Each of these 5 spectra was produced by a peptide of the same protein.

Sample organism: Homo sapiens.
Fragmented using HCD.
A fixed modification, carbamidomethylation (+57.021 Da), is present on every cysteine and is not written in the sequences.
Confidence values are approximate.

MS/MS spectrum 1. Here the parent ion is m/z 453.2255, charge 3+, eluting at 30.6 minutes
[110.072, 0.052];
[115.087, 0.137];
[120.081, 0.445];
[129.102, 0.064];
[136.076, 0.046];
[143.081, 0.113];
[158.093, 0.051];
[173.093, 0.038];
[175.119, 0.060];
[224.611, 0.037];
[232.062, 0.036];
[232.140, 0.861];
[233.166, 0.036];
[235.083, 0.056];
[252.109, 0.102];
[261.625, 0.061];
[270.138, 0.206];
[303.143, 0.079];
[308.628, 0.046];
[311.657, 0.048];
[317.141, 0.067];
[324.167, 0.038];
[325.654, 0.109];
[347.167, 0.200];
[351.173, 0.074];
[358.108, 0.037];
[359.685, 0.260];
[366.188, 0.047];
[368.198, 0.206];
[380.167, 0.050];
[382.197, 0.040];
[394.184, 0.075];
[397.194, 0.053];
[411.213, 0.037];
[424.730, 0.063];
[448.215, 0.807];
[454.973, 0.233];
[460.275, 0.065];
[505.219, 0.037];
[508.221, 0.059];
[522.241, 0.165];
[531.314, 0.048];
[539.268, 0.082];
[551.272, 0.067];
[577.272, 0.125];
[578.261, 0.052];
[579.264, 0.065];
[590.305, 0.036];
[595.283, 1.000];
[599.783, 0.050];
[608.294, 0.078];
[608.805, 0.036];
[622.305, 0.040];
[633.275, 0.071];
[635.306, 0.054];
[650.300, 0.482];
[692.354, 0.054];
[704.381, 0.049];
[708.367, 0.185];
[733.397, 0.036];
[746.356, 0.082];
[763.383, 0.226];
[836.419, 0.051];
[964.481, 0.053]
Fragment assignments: {"110.07": "Imm-H", "115.09": "a2", "120.08": "Imm-F", "143.08": "b2", "158.09": "y1-NH3", "175.12": "y1", "224.61": "y4 2+", "232.14": "y2", "252.11": "int. NH", "261.63": "b5 2+", "317.14": "b6-NH3 2+", "325.65": "b6 2+", "347.17": "y3", "366.19": "a4", "380.17": "int. NHQ", "382.20": "b7 2+", "394.18": "b4", "448.22": "y4", "505.22": "b5-NH3", "522.24": "b5", "551.27": "y9 2+", "577.27": "y5-H2O", "578.26": "y5-NH3", "595.28": "y5", "599.78": "y10-NH3 2+", "608.29": "y10 2+", "622.31": "a6", "633.28": "b6-NH3", "635.31": "y11-NH3 2+", "650.30": "b6", "708.37": "y6", "746.36": "b7-NH3", "763.38": "b7", "836.42": "y7", "964.48": "y8"}
Possible sequences:
1. AANHQQLFTDGR (99%)

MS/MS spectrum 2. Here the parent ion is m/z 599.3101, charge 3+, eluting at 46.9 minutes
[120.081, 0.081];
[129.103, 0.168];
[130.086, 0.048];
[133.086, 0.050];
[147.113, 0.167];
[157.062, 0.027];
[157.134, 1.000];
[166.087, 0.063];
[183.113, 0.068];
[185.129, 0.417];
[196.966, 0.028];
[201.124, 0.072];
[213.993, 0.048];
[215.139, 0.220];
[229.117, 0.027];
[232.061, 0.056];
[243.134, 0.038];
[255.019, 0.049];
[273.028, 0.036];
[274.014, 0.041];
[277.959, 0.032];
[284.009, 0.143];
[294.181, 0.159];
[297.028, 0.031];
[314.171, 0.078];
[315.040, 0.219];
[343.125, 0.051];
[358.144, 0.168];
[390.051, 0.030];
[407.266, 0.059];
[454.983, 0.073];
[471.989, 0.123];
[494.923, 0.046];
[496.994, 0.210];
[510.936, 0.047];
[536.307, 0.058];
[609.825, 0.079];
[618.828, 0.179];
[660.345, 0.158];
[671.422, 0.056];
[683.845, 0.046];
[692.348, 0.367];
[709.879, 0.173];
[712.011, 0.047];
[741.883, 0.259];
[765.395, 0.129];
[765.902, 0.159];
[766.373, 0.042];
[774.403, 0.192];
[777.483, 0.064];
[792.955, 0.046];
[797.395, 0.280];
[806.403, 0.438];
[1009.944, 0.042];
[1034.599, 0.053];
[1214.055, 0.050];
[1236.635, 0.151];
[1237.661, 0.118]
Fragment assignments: {"120.08": "Imm-F", "129.10": "y1-H2O", "130.09": "y1-NH3", "147.11": "y1", "157.13": "a2", "185.13": "b2", "201.12": "int. EV-CO", "215.14": "int. LE-CO", "229.12": "int. EV", "243.13": "int. LE", "294.18": "y2", "314.17": "b3", "407.27": "y3", "494.92": "y12 3+", "536.31": "y4", "609.83": "y10-H2O 2+", "618.83": "y10 2+", "660.35": "y11-CH4SO 2+", "692.35": "y11 2+", "709.88": "y12-CH4SO 2+", "741.88": "y12 2+", "774.40": "y13-CH4SO 2+", "777.48": "y6", "797.40": "y13-H2O 2+", "806.40": "y13 2+", "1034.60": "y8", "1236.64": "y10"}
Possible sequences:
1. ALEVM[Oxidation]SDQELKELFK (99%)

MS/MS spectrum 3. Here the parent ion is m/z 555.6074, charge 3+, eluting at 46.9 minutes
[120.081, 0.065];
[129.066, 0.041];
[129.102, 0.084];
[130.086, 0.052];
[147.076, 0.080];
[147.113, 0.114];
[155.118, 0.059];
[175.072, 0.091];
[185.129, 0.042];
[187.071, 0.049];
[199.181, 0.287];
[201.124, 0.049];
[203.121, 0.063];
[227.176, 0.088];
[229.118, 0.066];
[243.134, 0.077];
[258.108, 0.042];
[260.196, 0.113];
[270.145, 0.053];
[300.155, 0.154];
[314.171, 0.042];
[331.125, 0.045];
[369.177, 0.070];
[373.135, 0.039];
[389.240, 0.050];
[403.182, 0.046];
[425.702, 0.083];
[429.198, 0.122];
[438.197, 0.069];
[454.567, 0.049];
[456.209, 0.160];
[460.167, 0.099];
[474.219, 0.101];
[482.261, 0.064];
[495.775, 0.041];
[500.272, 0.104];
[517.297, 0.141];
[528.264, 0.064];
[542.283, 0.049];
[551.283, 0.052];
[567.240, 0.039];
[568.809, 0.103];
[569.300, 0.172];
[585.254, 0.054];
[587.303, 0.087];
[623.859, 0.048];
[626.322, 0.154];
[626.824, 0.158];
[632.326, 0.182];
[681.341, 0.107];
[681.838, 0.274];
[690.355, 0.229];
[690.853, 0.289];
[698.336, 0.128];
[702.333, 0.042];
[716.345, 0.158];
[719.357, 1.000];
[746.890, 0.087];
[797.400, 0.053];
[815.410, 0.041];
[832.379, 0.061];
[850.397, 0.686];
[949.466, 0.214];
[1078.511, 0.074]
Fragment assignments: {"129.10": "y1-H2O", "130.09": "y1-NH3", "147.08": "a2", "147.11": "y1", "175.07": "b2", "185.13": "int. AL", "187.07": "int. DA", "201.12": "int. SI", "229.12": "int. ID", "243.13": "int. LE", "258.11": "int. QE", "260.20": "y2", "270.15": "b3-H2O", "300.16": "int. IDA", "314.17": "int. ALE", "331.13": "int. SDQ", "373.14": "int. DQE", "389.24": "y3", "403.18": "b4", "425.70": "y7 2+", "429.20": "int. DALE", "456.21": "b5-H2O", "460.17": "int. SDQE", "474.22": "b5", "500.27": "y4-NH3", "517.30": "y4", "587.30": "b6", "632.33": "y5", "698.34": "b7-H2O", "702.33": "y6-NH3", "716.35": "b7", "719.36": "y6", "797.40": "b8-H2O", "815.41": "b8", "832.38": "y7-H2O", "850.40": "y7", "949.47": "y8", "1078.51": "y9"}
Possible sequences:
1. SSIDALEVMSDQELK (99%)

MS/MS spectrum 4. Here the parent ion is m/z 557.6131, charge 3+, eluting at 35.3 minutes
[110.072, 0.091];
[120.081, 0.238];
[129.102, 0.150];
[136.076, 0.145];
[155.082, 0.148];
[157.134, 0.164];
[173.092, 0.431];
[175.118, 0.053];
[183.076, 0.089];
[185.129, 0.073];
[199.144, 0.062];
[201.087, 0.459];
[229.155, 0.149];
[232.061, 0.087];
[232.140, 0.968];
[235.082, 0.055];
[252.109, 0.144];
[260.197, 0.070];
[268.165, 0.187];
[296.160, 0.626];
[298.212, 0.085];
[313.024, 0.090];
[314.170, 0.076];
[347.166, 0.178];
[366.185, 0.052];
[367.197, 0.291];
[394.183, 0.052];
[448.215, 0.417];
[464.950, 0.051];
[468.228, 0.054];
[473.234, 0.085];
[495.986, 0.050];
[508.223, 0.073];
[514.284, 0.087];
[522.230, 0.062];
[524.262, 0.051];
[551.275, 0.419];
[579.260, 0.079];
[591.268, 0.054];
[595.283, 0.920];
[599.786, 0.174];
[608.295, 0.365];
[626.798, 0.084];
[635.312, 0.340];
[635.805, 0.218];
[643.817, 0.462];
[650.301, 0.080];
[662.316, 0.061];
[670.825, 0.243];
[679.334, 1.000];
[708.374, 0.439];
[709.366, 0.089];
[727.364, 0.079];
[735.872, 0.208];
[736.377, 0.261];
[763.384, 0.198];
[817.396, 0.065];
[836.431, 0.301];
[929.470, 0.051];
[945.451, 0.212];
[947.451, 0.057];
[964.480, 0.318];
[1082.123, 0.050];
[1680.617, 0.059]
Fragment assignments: {"110.07": "Imm-H", "120.08": "Imm-F", "157.13": "int. AL-CO", "173.09": "a2", "175.12": "y1", "183.08": "b2-H2O", "185.13": "int. AL", "201.09": "b2", "232.14": "y2", "252.11": "int. NH", "296.16": "b3-H2O", "314.17": "b3", "347.17": "y3", "367.20": "b4-H2O", "394.18": "int. HQQ", "448.22": "y4", "473.23": "b9-H2O 2+", "508.22": "int. NHQQ", "551.28": "y9 2+", "595.28": "y5", "599.79": "y10-NH3 2+", "608.30": "y10 2+", "643.82": "y11 2+", "670.83": "y12-NH3 2+", "679.33": "y12 2+", "708.37": "y6", "727.36": "y13-NH3 2+", "735.87": "y13 2+", "736.38": "y13 2+ M+1", "817.40": "b8-H2O", "836.43": "y7", "945.45": "b9-H2O", "947.45": "y8-NH3", "964.48": "y8"}
Possible sequences:
1. EALAANHQQLFTDGR (99%)

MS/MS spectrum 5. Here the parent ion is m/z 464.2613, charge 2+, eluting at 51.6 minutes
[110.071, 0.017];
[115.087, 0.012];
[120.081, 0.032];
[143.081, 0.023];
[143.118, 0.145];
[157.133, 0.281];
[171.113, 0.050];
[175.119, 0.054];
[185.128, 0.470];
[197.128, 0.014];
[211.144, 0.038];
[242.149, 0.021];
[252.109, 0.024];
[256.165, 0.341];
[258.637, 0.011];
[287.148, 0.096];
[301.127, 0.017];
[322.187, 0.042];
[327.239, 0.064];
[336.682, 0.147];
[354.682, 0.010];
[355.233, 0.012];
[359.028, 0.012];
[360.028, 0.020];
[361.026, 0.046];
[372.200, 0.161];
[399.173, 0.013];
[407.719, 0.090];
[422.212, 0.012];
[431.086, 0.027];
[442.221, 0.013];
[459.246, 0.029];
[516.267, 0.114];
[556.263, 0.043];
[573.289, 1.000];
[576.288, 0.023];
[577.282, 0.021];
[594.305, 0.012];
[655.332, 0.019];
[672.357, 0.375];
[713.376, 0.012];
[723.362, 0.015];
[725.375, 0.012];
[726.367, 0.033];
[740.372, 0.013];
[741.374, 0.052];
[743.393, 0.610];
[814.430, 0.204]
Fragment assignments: {"110.07": "Imm-H", "115.09": "int. AA-CO", "120.08": "Imm-F", "143.08": "int. AA", "143.12": "int. AV-CO", "157.13": "a2", "171.11": "int. AV", "175.12": "y1", "185.13": "b2", "242.15": "int. AAV", "252.11": "int. GGH", "256.17": "b3", "258.64": "y4 2+", "287.15": "y5 2+", "322.19": "y2", "327.24": "a4", "336.68": "y6 2+", "355.23": "b4", "372.20": "y7 2+", "407.72": "y8 2+", "442.22": "y3-NH3", "459.25": "y3", "516.27": "y4", "556.26": "y5-NH3", "573.29": "y5", "655.33": "y6-NH3", "672.36": "y6", "726.37": "y7-NH3", "743.39": "y7", "814.43": "y8"}
Possible sequences:
1. LAAVGGHFR (99%)

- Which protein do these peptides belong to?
  Tyrosine--tRNA ligase, mitochondrial (YARS2, Q9Y2Z4).

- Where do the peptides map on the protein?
  EALAANHQQLFTDGR (149-163), AANHQQLFTDGR (152-163), LAAVGGHFR (186-194), SSIDALEVMSDQELK (376-390), ALEVMSDQELKELFK (380-394).

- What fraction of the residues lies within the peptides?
  9% (43 of 477 residues).